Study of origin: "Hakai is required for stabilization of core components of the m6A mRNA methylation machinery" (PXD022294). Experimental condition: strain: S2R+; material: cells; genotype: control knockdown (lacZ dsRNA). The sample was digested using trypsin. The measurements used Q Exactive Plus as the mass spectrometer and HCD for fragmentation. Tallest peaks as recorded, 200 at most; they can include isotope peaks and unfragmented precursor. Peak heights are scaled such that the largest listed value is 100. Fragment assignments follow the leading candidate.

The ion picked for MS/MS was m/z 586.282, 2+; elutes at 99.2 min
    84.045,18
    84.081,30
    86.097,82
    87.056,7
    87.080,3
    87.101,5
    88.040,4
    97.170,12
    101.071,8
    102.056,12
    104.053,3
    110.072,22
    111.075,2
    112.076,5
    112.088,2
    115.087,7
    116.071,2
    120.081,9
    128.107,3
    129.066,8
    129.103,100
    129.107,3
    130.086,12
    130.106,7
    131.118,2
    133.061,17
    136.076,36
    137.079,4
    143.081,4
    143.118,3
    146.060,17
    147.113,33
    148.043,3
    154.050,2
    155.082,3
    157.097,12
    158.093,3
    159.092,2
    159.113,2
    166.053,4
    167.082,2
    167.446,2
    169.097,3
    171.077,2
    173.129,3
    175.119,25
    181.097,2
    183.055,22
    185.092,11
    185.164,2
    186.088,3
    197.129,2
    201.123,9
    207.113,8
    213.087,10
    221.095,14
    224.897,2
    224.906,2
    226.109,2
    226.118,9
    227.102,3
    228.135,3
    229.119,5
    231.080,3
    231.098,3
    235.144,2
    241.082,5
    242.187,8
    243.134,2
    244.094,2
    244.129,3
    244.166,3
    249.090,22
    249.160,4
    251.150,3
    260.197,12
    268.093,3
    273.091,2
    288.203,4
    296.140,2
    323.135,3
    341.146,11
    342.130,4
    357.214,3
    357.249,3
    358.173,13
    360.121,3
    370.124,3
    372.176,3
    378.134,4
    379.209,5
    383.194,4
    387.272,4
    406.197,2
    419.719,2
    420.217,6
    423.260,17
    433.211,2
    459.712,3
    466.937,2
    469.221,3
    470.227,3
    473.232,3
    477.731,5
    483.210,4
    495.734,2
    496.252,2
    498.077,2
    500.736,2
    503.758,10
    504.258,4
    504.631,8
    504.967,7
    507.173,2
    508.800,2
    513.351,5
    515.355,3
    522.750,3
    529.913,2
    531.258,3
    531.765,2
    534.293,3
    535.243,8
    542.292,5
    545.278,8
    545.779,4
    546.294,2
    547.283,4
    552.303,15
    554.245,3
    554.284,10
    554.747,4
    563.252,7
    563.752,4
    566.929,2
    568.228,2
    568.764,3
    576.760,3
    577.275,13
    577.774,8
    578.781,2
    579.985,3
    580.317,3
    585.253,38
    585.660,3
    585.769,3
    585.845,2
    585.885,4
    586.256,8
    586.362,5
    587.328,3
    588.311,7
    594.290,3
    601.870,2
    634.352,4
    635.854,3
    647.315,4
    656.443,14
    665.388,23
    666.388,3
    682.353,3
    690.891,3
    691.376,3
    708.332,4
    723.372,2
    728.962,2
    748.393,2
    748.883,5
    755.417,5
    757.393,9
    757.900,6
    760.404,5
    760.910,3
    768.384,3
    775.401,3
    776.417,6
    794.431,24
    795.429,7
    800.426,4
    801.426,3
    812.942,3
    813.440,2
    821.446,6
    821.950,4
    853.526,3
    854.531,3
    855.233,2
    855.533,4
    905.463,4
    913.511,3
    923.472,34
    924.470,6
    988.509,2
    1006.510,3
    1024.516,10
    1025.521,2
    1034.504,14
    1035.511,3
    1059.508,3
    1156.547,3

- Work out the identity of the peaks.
  129.103 y1-H2O, 86.097 imm. L/I, 136.076 imm. Y, 923.472 y7, 147.113 y1, 84.081 imm. K-NH3, 794.431 y6, 665.388 y5, 249.090 b2, 84.045 imm. E-H2O, 423.260 y3, 552.303 y4, 221.095 a2, 577.275 precursor-H2O^2+, 130.086 y1-NH3, 260.197 y2, 102.056 imm. E, 185.092 b2-CH4SO, 554.284 precursor-CH4SO^2+, 1024.516 y8, 503.758 y8-H2O^2+, 242.187 y2-H2O, 577.774 precursor-H2O^2+ M+1, 535.243 internal ELEY, 795.429 y6 M+1, 130.106 y1-H2O M+1, 924.470 y7 M+1, 776.417 y6-H2O, 87.101 imm. L/I M+1, 504.258 y8-H2O^2+ M+1, 378.134 b3, 905.463 y7-H2O, 137.079 imm. Y M+1, 231.080 b2-H2O, 534.293 y4-H2O, 1006.510 y8-H2O, 360.121 b3-H2O, 104.053 imm. M, 666.388 y5 M+1, 372.176 internal EEL, 406.197 internal LEY, 1025.521 y8 M+1, 507.173 b4

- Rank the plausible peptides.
  M(ox)TEELEYLK [0.99]

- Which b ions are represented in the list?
  b2, b3 and b4.

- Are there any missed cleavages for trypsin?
  None.